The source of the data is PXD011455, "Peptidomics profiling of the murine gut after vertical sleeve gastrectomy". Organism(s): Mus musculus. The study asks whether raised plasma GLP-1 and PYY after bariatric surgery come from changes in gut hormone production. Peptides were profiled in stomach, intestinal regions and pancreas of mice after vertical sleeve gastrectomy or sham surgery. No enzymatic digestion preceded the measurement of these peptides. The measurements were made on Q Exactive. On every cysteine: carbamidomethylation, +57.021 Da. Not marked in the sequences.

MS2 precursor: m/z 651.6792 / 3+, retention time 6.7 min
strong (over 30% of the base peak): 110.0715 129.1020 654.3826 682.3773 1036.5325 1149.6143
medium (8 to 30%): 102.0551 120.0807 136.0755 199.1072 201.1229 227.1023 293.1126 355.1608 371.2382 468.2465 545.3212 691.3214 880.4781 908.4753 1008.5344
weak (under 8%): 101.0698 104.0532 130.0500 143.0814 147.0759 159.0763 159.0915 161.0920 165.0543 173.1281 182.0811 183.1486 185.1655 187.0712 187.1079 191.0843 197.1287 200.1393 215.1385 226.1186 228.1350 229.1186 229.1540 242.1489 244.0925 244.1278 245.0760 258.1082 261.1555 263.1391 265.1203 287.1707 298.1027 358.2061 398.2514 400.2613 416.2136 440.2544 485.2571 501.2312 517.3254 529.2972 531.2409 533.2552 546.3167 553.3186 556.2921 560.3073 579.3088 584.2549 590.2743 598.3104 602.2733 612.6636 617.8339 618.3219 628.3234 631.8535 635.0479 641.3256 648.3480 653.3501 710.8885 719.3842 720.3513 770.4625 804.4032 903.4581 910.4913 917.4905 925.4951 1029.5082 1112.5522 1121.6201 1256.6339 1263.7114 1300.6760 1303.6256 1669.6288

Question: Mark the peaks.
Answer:
161.0920,y2
533.2552,y5
590.2743,y6
691.3214,y7
804.4032,y8
917.4905,y9
398.2514,b3
545.3212,b4
682.3773,b5
908.4753,b7
1036.5325,b8
1149.6143,b9
631.8535,b10++
710.8885,b12++
143.0814,y2-H2O
258.1082,y3-H2O
517.3254,a4
654.3826,a5
880.4781,a7
1008.5344,a8
1121.6201,a9
159.0763,int TG
187.0712,int DA
197.1287,int IT-H2O
199.1072,int PE-CO
215.1385,int IT
227.1023,int PE
242.1489,int QL
245.0760,int ED
287.1707,int TGK
355.1608,int PEQ
416.2136,int TGKE
468.2465,int PEQL
101.0698,immonium Q
102.0551,immonium E
110.0715,immonium H
120.0807,immonium F

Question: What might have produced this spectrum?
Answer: RQLFHPEQLITGKEDAA, probability 99%

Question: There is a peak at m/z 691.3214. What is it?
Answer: The peak at m/z 691.3214 is the ion y7, which here means the last 7 residues (TGKEDAA), charge 1+.